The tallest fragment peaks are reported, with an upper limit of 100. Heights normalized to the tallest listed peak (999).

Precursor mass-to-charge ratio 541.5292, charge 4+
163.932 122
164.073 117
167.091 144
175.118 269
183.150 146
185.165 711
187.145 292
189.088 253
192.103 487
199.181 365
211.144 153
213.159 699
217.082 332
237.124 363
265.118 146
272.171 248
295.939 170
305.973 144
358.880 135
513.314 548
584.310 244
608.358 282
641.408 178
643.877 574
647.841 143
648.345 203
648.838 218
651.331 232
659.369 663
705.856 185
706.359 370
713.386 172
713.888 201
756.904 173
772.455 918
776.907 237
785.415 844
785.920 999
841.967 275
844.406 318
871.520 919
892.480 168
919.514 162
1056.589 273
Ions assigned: 175.12 [y1], 513.31 [y4], 641.41 [y5], 772.46 [y6], 919.51 [y7], 1056.59 [y8], 713.39 [y11²⁺], 756.90 [y12²⁺], 785.42 [y13²⁺], 841.97 [y14²⁺], 892.48 [y15²⁺], 265.12 [b2], 584.31 [y9-NH3²⁺], 648.35 [y10-NH3²⁺], 776.91 [y13-NH3²⁺], 237.12 [a2], 713.89 [y11²⁺ M+1], 785.92 [y13²⁺ M+1]
Interpretation: YTDTLGSIQQHFMKPLQR
Confidence: 0.99
Modifications: none | Formula: C96H151N27O28S | Mass error: -3.0 ppm | Matched intensity: 43% | Backbone bonds with an ion: 12 of 17 | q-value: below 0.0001 | From protein: Proto-oncogene vav (Vav1, P27870) | Location: 209-226 | Residues the ladder does not order: Y1-T2, I8-Q10, P15-Q17

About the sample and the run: Species sampled: Mus musculus. Protease used: trypsin. MS instrument: Orbitrap Exploris 480 | fragmentation: HCD.